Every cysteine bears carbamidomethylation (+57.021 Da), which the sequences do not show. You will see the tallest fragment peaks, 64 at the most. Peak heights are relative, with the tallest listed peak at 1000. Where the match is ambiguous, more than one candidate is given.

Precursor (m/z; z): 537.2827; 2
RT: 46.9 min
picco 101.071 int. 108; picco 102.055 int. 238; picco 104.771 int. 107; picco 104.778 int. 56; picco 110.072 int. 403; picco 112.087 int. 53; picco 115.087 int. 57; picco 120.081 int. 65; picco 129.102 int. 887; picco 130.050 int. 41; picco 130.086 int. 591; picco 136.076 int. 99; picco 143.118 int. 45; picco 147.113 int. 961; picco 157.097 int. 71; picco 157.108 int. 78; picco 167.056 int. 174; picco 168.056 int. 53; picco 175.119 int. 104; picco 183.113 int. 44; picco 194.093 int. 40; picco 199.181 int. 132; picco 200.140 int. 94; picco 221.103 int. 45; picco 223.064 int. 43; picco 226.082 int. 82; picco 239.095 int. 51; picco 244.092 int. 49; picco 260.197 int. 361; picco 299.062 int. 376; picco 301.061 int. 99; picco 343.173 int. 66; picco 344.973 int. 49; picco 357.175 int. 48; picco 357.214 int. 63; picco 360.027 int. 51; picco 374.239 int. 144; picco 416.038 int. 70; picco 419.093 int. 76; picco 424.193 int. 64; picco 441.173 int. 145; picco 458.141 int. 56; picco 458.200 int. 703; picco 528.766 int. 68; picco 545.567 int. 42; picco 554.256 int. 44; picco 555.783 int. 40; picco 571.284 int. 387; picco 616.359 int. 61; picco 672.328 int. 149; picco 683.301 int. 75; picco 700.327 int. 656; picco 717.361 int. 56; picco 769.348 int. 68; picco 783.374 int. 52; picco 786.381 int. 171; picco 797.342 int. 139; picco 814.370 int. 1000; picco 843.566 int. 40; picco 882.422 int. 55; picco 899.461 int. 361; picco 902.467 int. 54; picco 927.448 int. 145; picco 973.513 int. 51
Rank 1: RGEDIENLK
Conf.: confident
Theoretical neutral mass: 1072.5513 Da | Error: -0.4 ppm | Cleavages seen: 6 of 8 | Protein match: Small ribosomal subunit protein uS3 (rpsC, Q7WRB9) | Residues: 80-88
What each peak is: imm(E) at 102.06 | imm(R-NH3) at 112.09 | y1-H2O at 129.10 | y1-NH3 at 130.09 | y1 at 147.11 | int EN-H2O at 226.08 | int EN at 244.09 | y2 at 260.20 | b3 at 343.17 | int IEN at 357.18 | y3-NH3 at 357.21 | y3 at 374.24 | b4-NH3 at 441.17 | b4 at 458.20 | p-NH3^2 at 528.77 | b5-NH3 at 554.26 | b5 at 571.28 | a6 at 672.33 | b6-NH3 at 683.30 | b6 at 700.33 | b7-NH3 at 797.34 | b7 at 814.37 | a8 at 899.46 | b8 at 927.45

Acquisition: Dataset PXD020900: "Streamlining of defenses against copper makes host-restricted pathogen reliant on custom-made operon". The biological material was derived from Bordetella bronchiseptica. Sample conditions: material: cells; medium: Stainer-Scholte medium. Protein cleavage by trypsin. The data come from Q Exactive.